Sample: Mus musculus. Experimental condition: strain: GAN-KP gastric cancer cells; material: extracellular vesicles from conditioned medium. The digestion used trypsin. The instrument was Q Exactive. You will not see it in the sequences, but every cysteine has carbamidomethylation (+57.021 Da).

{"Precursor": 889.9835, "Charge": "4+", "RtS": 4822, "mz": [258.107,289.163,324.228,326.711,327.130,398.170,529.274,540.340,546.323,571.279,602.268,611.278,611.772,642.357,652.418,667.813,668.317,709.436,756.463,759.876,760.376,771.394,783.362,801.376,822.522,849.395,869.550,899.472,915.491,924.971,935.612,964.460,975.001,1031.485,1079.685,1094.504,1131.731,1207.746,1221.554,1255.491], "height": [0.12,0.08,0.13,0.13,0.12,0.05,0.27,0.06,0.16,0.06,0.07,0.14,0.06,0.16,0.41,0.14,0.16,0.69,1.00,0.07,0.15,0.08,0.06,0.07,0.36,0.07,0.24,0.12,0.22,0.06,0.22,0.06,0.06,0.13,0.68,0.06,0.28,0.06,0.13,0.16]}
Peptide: ESQAKEQYEQILAFVQGTVAEGAPIIPISAQLK
Posterior probability: 90%
Chemical formula: C160H258N40O51 | Precursor error: +6.3 ppm | Matched intensity: 47% | Backbone bonds with an ion: 9 of 32 | Order not fixed by the main ion series: E1-Q7, Y8-Q10, L12-A13, F14-E21, G22-A23, P24-I25, P27-I28, S29-K33
Fragment matches:
258.107  int EQ
324.228  int PII
327.130  b3-H2O
398.170  b4-H2O
540.340  y10 2+
546.323  y5
602.268  b10-H2O 2+
611.278  b10 2+
667.813  b11 2+
668.317  b11 2+ iso1
756.463  y7
759.876  b13 2+
783.362  b7-H2O
801.376  b7
869.550  y8
1079.685  y10
1207.746  y12
1221.554  b10